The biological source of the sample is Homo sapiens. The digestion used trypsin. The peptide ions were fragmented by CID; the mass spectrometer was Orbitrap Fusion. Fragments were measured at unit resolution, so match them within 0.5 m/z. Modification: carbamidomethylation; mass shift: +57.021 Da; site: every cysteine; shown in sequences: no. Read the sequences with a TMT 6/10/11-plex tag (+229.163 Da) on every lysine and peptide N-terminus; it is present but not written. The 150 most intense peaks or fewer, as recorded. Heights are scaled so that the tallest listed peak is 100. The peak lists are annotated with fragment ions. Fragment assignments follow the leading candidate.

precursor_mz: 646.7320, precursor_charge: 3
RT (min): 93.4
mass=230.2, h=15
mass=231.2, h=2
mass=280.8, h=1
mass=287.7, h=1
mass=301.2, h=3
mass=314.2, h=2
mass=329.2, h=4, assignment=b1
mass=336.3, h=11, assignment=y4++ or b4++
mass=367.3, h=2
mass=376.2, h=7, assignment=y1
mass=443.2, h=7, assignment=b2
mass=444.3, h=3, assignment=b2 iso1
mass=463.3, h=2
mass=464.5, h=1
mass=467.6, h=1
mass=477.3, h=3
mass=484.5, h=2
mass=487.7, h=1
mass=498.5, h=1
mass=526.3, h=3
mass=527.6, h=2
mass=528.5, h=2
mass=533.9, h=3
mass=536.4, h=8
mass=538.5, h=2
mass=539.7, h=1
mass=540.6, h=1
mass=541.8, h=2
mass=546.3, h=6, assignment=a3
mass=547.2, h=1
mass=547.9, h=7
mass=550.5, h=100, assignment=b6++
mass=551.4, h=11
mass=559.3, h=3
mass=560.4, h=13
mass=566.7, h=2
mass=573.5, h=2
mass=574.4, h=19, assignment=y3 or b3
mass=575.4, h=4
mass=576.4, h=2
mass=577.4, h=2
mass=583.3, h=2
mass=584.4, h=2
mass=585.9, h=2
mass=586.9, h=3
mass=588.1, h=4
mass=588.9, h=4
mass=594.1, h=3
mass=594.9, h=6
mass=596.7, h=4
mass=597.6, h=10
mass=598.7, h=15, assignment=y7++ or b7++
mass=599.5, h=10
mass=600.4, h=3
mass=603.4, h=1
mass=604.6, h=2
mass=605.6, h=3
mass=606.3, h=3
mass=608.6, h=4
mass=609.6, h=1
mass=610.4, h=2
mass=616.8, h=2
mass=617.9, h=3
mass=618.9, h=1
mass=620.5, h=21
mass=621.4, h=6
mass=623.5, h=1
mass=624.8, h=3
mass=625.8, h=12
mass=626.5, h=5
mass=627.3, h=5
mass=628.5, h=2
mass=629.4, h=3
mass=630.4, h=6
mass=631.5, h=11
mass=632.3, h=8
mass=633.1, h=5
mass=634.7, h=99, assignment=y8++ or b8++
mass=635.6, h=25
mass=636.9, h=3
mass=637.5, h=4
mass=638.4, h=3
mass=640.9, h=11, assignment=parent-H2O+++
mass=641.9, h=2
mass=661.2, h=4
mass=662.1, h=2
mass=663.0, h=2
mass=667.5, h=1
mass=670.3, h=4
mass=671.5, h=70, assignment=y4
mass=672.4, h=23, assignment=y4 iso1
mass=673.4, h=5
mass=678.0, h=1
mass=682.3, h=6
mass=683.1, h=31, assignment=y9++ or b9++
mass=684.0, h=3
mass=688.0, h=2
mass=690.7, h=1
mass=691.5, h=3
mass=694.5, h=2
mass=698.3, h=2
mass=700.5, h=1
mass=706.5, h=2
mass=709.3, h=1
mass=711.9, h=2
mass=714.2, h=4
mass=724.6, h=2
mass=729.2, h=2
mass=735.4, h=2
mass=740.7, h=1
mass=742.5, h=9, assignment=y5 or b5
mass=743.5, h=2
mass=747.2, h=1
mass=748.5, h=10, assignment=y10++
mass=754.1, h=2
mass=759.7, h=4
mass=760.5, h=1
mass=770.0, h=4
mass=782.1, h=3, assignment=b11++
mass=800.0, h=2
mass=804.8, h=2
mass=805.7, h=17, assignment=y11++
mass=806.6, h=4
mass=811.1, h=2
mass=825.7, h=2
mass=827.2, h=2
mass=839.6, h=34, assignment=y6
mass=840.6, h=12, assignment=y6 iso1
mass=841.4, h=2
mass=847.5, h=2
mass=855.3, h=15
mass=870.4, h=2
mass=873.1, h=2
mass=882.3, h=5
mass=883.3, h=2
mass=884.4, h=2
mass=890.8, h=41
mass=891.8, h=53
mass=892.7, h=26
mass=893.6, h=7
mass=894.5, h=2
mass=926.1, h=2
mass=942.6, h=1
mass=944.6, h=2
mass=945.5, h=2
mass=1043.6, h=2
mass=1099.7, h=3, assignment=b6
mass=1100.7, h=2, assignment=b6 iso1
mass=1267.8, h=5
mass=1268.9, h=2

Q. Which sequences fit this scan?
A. VNMPAKPAPPTK (confidence 99%)

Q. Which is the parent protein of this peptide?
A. Cytoskeleton-associated protein 5 (CKAP5, Q14008), residues 1078 to 1089.

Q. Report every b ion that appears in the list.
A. b1, b2, b6 and b11.